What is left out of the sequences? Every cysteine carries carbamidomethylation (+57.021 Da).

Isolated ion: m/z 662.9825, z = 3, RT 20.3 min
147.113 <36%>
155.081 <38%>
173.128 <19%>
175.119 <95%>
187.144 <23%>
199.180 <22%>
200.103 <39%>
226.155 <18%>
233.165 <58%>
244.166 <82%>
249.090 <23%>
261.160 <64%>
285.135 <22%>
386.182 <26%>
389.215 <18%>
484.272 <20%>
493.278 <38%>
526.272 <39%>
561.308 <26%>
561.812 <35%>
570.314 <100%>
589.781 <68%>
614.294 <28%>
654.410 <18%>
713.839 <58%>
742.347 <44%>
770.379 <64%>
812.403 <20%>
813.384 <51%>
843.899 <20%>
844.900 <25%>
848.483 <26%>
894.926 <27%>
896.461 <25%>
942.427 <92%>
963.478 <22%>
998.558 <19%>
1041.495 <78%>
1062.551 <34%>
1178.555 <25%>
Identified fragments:
175.12,y1 +R
389.22,y3 +VD
526.27,y4 +H
742.35,y6 +SE
813.38,y7 +A
942.43,y8 +E
1041.50,y9 +V
1178.56,y10 +H
589.78,y10^2
713.84,y12^2 +TF
770.38,y13^2 +I
843.90,y14^2 +M[+15.9949]
200.10,b3 +AGA
614.29,b12-H2O^2
249.09,internal TM[+15.9949]
285.14,internal FH
386.18,internal TFH
Possible identities:
- AGATM[+15.9949]ITFHVEASEHVDR (prob. 99%)
Mods: oxidation on M5
Chemical formula: C84H131N25O29S
Calculated monoisotopic mass: 1985.9265 Da
Backbone bonds with an ion: 12 of 17
Order not fixed by the main ion series: A1-A3, T7-F8, S13-E14, V16-D17

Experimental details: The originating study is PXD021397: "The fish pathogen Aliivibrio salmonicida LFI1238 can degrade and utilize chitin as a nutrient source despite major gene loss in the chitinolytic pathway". This one is from Aliivibrio salmonicida LFI1238. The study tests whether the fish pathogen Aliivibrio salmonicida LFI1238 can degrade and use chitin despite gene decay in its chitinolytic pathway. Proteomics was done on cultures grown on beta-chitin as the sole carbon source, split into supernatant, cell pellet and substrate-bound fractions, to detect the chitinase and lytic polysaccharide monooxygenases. Sample details: strain: LFI1238; medium: minimal medium with 1% beta-chitin as sole carbon source; time: mid-exponential phase. Proteins were digested with trypsin. Instrument: Q Exactive (fragmentation by HCD).